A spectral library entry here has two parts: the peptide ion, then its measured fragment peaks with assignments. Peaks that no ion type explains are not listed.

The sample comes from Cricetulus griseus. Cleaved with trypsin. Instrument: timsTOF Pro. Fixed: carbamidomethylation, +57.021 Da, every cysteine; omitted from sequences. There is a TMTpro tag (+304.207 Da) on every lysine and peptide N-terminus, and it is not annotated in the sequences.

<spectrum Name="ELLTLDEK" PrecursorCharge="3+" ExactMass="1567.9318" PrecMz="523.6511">
<MZ>406.266 434.258 451.320 519.342 547.338 562.349 580.353 632.426 660.426 677.376 695.381 743.455 761.469 808.475</MZ>
<h>118 680 268 205 1000 44 155 91 314 31 202 159 166 34</h>
<ion>"a1" "b1" "y1" "a2" "b2" "y2-H2O" "y2" "a3" "b3" "y3-H2O" "y3" "b4-H2O" "b4" "y4"</ion>
</spectrum>
Probability: 99%

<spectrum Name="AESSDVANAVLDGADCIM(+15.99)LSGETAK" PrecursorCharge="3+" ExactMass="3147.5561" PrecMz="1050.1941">
<MZ>145.062 451.320 522.356 623.405 635.354 715.373 752.447 794.383 809.467 893.452 896.491 950.966 964.491 1009.581 1044.512 1078.532 1092.622 1093.043 1138.602 1149.559 1156.627 1248.633 1533.761 1672.818 2000.012</MZ>
<h>74 147 171 196 59 48 69 151 588 474 505 43 407 180 73 348 44 43 78 884 36 1000 156 142 45</h>
<ion>"internal SG" "y1" "y2" "y3" "y9 2+" "y10 2+" "y4" "b5" "y5" "b6" "y6" "y15 2+" "b7" "y7" "precursor-NH3 3+" "b8" "y8-CH4SO" "y18 2+" "y8-H2O" "b9" "y8" "b10" "b13" "y13" "y16"</ion>
</spectrum>
Probability: 99%